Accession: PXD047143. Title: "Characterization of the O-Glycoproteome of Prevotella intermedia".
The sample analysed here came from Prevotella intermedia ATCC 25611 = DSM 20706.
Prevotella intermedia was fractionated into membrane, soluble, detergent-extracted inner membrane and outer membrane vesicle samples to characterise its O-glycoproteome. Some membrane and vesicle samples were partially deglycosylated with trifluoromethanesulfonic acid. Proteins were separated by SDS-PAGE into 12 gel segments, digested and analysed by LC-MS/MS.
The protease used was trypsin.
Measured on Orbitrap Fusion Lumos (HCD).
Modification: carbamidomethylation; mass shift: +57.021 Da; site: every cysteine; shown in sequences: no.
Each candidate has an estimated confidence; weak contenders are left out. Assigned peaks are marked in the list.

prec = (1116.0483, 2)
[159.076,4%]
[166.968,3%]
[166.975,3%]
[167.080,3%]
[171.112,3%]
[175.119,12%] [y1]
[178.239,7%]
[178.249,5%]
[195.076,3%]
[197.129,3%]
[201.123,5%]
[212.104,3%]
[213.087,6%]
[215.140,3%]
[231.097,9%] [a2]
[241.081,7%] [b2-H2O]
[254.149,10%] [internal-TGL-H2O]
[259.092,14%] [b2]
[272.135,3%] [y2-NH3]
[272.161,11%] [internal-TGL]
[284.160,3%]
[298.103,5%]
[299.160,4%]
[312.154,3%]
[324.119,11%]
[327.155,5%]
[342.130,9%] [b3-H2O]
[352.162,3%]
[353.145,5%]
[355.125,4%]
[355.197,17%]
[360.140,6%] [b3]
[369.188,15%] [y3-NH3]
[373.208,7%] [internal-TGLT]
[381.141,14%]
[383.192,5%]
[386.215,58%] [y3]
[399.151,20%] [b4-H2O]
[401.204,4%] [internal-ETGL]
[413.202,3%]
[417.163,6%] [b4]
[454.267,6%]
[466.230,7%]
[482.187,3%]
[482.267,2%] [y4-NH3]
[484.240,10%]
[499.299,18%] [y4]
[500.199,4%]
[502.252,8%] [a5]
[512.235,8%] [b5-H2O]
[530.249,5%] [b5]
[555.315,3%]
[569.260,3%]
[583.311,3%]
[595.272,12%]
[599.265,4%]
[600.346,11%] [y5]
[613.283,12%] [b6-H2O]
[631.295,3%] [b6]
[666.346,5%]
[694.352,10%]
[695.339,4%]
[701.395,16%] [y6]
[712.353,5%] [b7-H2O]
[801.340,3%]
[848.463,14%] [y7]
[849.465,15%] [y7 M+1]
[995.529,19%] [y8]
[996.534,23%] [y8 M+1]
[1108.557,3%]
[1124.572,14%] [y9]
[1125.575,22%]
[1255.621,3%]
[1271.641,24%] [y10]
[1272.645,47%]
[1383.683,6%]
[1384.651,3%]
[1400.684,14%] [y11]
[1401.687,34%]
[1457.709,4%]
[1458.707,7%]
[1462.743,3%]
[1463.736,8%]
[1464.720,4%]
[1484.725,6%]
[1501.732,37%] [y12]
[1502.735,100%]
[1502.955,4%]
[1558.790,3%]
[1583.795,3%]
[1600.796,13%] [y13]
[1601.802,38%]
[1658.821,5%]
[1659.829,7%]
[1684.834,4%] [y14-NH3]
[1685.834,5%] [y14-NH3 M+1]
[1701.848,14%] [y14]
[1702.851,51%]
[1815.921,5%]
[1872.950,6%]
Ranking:
  EETGLTVTEFEFFTTLPNR, probability 99%
Modified residues: none | Molecular formula: C101H151N23O34 | Monoisotopic mass: 2230.0794 Da | Mass error: +1.2 ppm | Cleavages seen: 16 of 18 | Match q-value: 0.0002 | Neutral mass: 2230.082 Da | Stretches of unproven order: P17-N18